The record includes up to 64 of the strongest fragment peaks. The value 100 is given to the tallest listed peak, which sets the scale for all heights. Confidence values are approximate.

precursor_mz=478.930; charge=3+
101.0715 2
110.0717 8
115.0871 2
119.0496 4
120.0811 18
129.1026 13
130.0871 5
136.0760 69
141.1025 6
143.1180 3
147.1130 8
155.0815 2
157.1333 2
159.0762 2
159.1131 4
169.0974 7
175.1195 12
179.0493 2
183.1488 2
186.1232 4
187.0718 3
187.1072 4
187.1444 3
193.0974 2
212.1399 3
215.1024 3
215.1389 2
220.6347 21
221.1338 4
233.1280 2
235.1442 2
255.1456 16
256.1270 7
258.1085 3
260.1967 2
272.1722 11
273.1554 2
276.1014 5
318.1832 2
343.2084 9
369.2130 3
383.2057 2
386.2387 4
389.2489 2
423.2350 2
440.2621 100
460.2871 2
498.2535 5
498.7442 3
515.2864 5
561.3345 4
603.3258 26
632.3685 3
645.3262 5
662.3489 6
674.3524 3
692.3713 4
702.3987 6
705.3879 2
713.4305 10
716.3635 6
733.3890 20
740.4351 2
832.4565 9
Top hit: (cam)-SKLEFAVYPAPR (70%)
Observed mass: 1433.768 Da
Explained peaks: 175.1195 (y1); 272.1722 (y2); 343.2084 (y3); 440.2621 (y4); 220.6347 (y4^2); 603.3258 (y5); 702.3987 (y6); 273.1554 (b2); 386.2387 (b3); 515.2864 (b4); 662.3489 (b5); 733.3890 (b6); 832.4565 (b7); 423.2350 (y4-NH3); 255.1456 (b2-H2O); 256.1270 (b2-NH3); 369.2130 (b3-NH3); 645.3262 (b5-NH3); 716.3635 (b6-NH3); 141.1025 (int. PA-CO); 169.0974 (int. PA); 318.1832 (int. FAV); 120.0811 (immonium F); 136.0760 (immonium Y); 221.1338 (y4^2 13C)

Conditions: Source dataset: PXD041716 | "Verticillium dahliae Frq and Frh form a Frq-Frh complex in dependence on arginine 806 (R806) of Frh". Source species: Verticillium dahliae JR2. The sample: strain: JR2; material: mycelium; medium: simulated xylem medium; time: 2 days; extract: GFP pull-down eluate. Proteolytic enzyme: trypsin. The data come from Q Exactive HF. Charge deconvolution was applied to those fragments whose charge was readable.